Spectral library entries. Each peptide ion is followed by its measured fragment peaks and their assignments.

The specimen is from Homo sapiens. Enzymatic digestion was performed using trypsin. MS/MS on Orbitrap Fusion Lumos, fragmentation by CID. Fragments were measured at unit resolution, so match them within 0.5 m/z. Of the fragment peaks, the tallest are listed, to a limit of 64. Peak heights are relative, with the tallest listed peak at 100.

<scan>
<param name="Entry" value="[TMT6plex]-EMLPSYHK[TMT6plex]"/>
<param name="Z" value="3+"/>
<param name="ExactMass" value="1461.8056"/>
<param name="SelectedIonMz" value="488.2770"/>
<mz>951.54 950.57 932.57 922.59 860.61 846.48 818.56 787.51 769.45 763.44 746.79 709.39 691.45 676.43 665.34 655.01 654.22 653.14 633.49 622.36 618.48 617.49 604.48 603.38 583.89 558.03 553.31 545.43 544.38 543.73 530.34 513.37 508.39 504.36 482.40 480.32 478.26 476.61 472.45 466.95 466.28 462.96 460.24 459.45 451.51 444.39 430.82 423.82 421.60 414.81 409.85 400.95 392.42 377.58 376.34 359.27 358.38 338.75 313.34 309.30 272.92 257.16 248.21 230.20</mz>
<abundance>4 25 6 3 3 10 4 21 14 5 6 30 6 4 5 8 12 18 5 9 4 50 3 39 4 4 17 3 35 5 8 46 4 68 100 19 4 20 4 19 6 6 5 7 3 3 20 66 6 18 59 13 3 13 77 7 4 14 3 6 6 40 6 22</abundance>
<assignment>"b6 13C" "b6" "b6-18" "" "y5" "" "" "b5" "b5-18" "y4" "" "" "" "y3" "" "" "" "" "" "" "" "" "b3 13C" "b3" "" "" "y7(2+)" "" "b7(2+)" "" "" "y2" "" "" "p-18(3+)" "" "" "" "" "b6-18(2+)" "" "" "" "" "" "" "y5(2+)" "" "" "" "" "" "" "" "y1" "" "" "y3(2+)" "" "" "" "y2(2+)" "" ""</assignment>
</scan>
Conf.: almost certain, 99%

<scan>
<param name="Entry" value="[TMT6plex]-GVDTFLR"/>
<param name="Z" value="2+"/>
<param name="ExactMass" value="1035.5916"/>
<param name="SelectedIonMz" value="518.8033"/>
<mz>882.56 881.58 880.55 879.56 878.59 864.58 862.55 861.54 834.57 807.54 806.60 750.44 749.45 731.41 721.44 699.13 692.52 691.49 674.43 673.47 661.40 660.47 651.45 633.36 602.46 590.24 586.43 584.39 548.35 547.27 537.34 536.38 512.83 509.88 506.87 503.92 503.12 502.27 501.38 500.37 497.91 496.86 495.84 492.34 490.51 489.55 487.13 482.96 446.10 429.14 404.57 403.34 386.37 377.24 376.25 358.29 346.24 345.24 287.22 281.06 271.23 230.21 175.09 158.05</mz>
<abundance>16 17 12 21 21 2 31 3 4 11 3 2 30 2 3 2 8 3 4 2 3 2 3 2 9 2 2 2 3 2 3 96 4 28 2 2 8 2 100 2 5 8 3 3 2 3 2 2 2 4 2 2 4 4 8 2 4 9 2 4 5 8 10 2</abundance>
<assignment>"" "" "" "" "" "" "b6" "" "a6" "" "" "" "b5" "b5-18" "a5" "" "" "" "" "" "" "" "y5" "y5-18" "b4" "" "" "b4-18" "" "" "y4 13C" "y4" "" "p-18(2+)" "" "" "" "b3 13C" "b3" "" "" "" "" "" "" "" "" "" "" "" "" "" "b2" "" "" "" "" "" "" "" "y2-17" "" "y1" ""</assignment>
</scan>
Conf.: almost certain, 99%

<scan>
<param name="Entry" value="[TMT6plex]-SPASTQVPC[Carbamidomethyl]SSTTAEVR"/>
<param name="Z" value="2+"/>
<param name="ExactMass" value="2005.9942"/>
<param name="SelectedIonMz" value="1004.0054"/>
<mz>1852.93 1851.93 1850.97 1849.96 1848.99 1832.97 1777.92 1733.92 1691.90 1690.88 1604.98 1593.81 1533.88 1522.70 1435.77 1432.78 1417.63 1334.76 1331.61 1322.69 1317.76 1207.54 1206.69 1157.67 1108.56 1107.59 1106.96 1090.57 1089.57 1063.62 995.16 989.14 987.19 986.06 982.05 980.18 973.36 958.56 955.21 901.21 900.55 899.71 882.66 872.49 856.61 850.48 845.94 816.53 801.52 800.68 783.44 773.41 763.52 757.48 690.53 676.47 673.45 645.52 584.37 575.29 572.41 544.26 485.24 317.24</mz>
<abundance>3 3 2 5 6 5 6 13 3 34 3 1 2 7 10 1 2 7 2 1 2 2 13 1 6 100 1 4 3 2 7 3 2 4 9 2 2 6 1 3 56 3 3 6 1 3 5 2 26 1 3 3 2 1 1 2 4 2 3 1 4 1 4 5</abundance>
<assignment>"" "" "" "" "" "b16" "" "b15" "y16 13C" "y16" "b14" "" "b13" "y14" "y13" "b12" "" "y12" "" "" "y12-17" "y11 13C" "y11" "b9" "y10 13C" "y10" "" "y10-17" "y10-18" "" "p-18(2+)" "" "" "" "" "" "" "" "" "" "b7" "" "b7-18" "a7" "" "y8" "y16(2+)" "" "b6" "" "b6-18" "a6" "y7" "" "" "y6" "b5" "" "" "" "b4" "" "b3" "b1"</assignment>
</scan>
Conf.: almost certain, 99%

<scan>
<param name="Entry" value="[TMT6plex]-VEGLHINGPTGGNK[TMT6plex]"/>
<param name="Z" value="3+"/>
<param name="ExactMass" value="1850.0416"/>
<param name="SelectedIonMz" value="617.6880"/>
<mz>993.69 974.63 973.57 956.54 879.56 878.57 860.56 859.56 849.52 848.70 847.86 803.50 802.54 766.52 765.51 738.91 729.85 723.47 705.49 688.50 681.80 656.32 653.32 644.23 629.43 628.42 612.33 608.89 607.47 606.44 605.36 604.36 602.96 602.05 600.09 596.91 593.67 590.82 585.98 574.10 565.40 559.39 548.41 547.39 544.17 535.90 535.19 526.68 525.66 523.35 516.65 497.10 490.34 487.58 483.14 469.93 448.52 440.07 430.53 425.95 401.97 383.49 376.28 369.50</mz>
<abundance>5 23 25 7 11 9 22 26 6 5 10 18 26 16 26 13 4 6 7 6 6 6 8 12 10 26 100 7 6 71 10 24 9 4 15 8 5 5 10 10 11 5 9 19 14 10 10 7 66 10 10 69 11 13 6 6 6 26 14 6 25 85 10 16</abundance>
<assignment>"" "" "y8" "y8-17" "" "b6" "" "y7" "" "" "" "" "y6" "b5 13C" "b5" "" "" "" "y5" "" "" "" "" "" "b4 13C" "b4" "" "" "" "" "y4 13C" "y4" "" "" "" "" "" "" "" "b9(2+)" "" "" "y3 13C" "y3" "y9(2+)" "" "" "" "b8(2+)" "" "" "b7(2+)" "y2" "y8(2+)" "" "" "" "" "y7(2+)" "" "y6(2+)" "b5(2+)" "y1" ""</assignment>
</scan>
Conf.: almost certain, 99%